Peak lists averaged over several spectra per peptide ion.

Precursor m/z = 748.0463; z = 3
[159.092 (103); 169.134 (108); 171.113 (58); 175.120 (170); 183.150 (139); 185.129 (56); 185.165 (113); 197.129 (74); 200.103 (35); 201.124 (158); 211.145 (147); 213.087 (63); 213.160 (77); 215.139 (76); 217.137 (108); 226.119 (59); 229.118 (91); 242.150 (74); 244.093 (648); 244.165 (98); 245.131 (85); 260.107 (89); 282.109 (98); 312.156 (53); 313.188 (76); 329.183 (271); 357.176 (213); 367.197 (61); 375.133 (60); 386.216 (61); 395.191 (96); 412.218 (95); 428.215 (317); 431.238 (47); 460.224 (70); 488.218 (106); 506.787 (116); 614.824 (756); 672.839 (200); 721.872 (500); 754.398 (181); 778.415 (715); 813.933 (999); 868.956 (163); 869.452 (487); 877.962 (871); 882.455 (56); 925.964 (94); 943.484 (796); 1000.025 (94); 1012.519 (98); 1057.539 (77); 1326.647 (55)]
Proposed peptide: GADLMQALVDSELQPSRGQAR
Assignment confidence: 0.99
Molecular formula: C92H156N30O33S
Theoretical neutral mass: 2241.1172 Da
Explained intensity: 80%
Backbone bonds with an ion: 12 of 20
Organism: Escherichia coli
Ion assignments: y15++ at 813.933; y16++ at 877.962; y17++ at 943.484; y11++ at 614.824; y14++ at 778.415; b3+ at 244.093; y13++ at 721.872; y16-NH3++ at 869.452; a4+ at 329.183; b4+ at 357.176; y7-NH3+ at 754.398; y1+ at 175.120; y16-H2O++ at 868.956; int. DL-CO at 201.124; y9++ at 506.787; int. LV-CO at 185.165; int. LM-CO at 217.137; b5+ at 488.218; y18++ at 1000.025; b18-H2O++ at 925.964; int. DL at 229.118; int. MQ at 260.107; int. LM at 245.131; y19++ at 1057.539; int. LV at 213.160; int. QAL at 313.188; int. LQ at 242.150; a5+ at 460.224; y7++ at 386.216; int. QP at 226.119; int. AL at 185.129; y4+ at 431.238; int. QA at 200.103

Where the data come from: The sample was prepared from Escherichia coli. The experiment used HCD for fragmentation.